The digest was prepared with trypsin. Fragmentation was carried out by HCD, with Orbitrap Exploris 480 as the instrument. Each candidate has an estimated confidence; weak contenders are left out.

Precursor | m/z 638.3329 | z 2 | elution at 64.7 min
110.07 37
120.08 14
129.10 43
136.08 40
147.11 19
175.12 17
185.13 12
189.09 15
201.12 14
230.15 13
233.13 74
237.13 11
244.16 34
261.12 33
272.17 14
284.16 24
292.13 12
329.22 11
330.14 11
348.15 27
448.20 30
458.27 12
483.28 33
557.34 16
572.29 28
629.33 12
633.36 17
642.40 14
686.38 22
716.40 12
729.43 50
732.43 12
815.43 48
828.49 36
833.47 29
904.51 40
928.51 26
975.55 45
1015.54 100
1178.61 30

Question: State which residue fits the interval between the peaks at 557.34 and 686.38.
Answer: Difference 129.04, in line with glutamate (E) (residue mass 129.04).

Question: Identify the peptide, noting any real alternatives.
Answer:
1. PYSIEEVSVPR - very high, 99%

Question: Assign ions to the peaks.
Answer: 136.08 imm Y, 175.12 y1, 201.12 internal-SI, 233.13 a2, 261.12 b2, 272.17 y2, 284.16 internal-SVP, 330.14 b3-H2O, 348.15 b3, 557.34 y5, 629.33 precursor-H2O++, 686.38 y6, 815.43 y7, 928.51 y8, 1015.54 y9, 1178.61 y10

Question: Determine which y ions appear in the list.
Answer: y1, y2, y5, y6, y7, y8, y9 and y10.

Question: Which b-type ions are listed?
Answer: b2 and b3.

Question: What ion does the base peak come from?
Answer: m/z 1015.54 is identified as y9, representing the last 9 residues (SIEEVSVPR), charge 1+.

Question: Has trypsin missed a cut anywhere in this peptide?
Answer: No missed sites.